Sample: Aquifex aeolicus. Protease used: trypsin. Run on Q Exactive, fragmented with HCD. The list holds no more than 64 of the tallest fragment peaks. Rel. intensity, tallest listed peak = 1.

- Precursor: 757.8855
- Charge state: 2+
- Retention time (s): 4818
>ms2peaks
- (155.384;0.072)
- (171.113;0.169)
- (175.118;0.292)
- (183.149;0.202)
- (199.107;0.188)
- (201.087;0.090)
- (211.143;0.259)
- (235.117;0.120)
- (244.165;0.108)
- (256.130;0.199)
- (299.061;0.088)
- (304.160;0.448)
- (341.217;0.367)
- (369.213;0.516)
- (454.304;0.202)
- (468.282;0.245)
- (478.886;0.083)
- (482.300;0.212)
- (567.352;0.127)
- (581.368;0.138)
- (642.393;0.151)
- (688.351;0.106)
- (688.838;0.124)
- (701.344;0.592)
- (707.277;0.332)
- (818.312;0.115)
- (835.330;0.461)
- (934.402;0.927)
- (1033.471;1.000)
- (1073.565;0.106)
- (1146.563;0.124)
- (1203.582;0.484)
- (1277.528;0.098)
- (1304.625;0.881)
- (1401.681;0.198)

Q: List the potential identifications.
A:
* IPTGIVVQC(cam)QDER 0.99

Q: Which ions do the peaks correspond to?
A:
171.113: internal GI
175.118: y1
183.149: a2
199.107: internal PT
211.143: b2
256.130: internal PTG
304.160: y2
341.217: a4
369.213: b4
454.304: a5
468.282: internal PTGIV
482.300: b5
567.352: internal PTGIVV
581.368: b6
701.344: y12++
707.277: y5
818.312: y6-NH3
835.330: y6
934.402: y7
1033.471: y8
1146.563: y9
1203.582: y10
1304.625: y11
1401.681: y12

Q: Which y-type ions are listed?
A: y1, y2, y5, y6, y7, y8, y9, y10, y11 and y12.